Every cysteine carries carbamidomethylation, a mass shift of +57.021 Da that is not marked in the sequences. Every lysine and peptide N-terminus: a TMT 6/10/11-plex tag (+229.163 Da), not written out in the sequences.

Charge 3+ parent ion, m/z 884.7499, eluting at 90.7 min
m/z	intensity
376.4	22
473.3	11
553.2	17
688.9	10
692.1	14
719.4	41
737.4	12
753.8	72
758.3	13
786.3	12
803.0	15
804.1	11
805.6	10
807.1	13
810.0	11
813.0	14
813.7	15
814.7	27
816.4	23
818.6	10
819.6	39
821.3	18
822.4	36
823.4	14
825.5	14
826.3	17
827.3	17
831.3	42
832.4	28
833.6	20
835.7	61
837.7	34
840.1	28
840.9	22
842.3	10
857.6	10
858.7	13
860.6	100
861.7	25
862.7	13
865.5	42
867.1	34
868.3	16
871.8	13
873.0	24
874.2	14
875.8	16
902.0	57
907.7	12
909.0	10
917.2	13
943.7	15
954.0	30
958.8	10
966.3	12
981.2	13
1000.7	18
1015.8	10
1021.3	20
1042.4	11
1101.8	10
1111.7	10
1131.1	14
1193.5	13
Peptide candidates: {"DHAPSIPTS[Phospho]PFGDSLESSTELR": "85%"}
Calculated monoisotopic mass: 2651.2319 Da
Backbone bonds with an ion: 9 of 21
Organism: Homo sapiens
Precursor neutral mass: 2651.228 Da
Residues whose order the peaks leave open: D1-A3, P4-S5, P7-T8, P10-F11, G12-D13, S14-L15, S17-R22
Peaks accounted for:
692.1	y6
821.3	y7 +E
1021.3	y9 +SL
1193.5	y11 +GD
719.4	y13^2 +PF
803.0	y14^2 +S[Phospho]
902.0	y16^2 +PT
958.8	y17^2 +I
553.2	b3 +DHA
737.4	b5 +PS
816.4	b13^2
981.2	b16^2 +SLE
753.8	y14-98^2

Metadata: Species: Homo sapiens. The digestion used trypsin. The mass spectrometer used was Orbitrap Fusion Lumos, with CID as the fragmentation method. Fragment m/z values are accurate only to about 0.5.